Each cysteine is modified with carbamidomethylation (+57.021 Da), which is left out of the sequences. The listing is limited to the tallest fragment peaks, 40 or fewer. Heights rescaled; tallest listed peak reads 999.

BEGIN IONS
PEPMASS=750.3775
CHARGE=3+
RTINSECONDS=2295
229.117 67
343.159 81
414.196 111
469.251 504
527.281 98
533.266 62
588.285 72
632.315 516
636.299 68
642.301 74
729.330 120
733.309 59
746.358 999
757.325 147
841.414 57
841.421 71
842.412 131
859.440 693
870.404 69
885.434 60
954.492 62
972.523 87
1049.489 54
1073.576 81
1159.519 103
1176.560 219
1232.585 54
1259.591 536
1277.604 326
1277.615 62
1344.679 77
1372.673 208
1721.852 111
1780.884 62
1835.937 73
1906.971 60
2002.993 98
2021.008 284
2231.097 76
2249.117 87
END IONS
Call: VENALDKDYQTILNYGT[Dehydrated]PGR
Certainty: 80%
Next best: another sequence or form, 20%
Precursor neutral mass: 2248.111 Da
Ions assigned: b2 (229.12); b3 (343.16); b4 (414.20); y5 (469.25); b5 (527.28); y6 (632.32); b6 (642.30); y7-NH3 (729.33); y7 (746.36); y8-H2O (841.42); y8-NH3 (842.41); y8 (859.44); b8 (885.43); y9 (972.52); y10 (1073.58); b10-NH3 (1159.52); b10 (1176.56); b11-H2O (1259.59); b11 (1277.60); b12-H2O (1372.67); b15 (1780.88); y16 (1835.94); y17 (1906.97); y18-H2O (2002.99); y18 (2021.01); parent (2249.12)

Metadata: Species sampled: Caulobacter vibrioides NA1000. Conditions of this sample: strain: NA1000; material: whole cells. Proteins were proteolysed with trypsin. The instrument in this experiment was timsTOF Pro.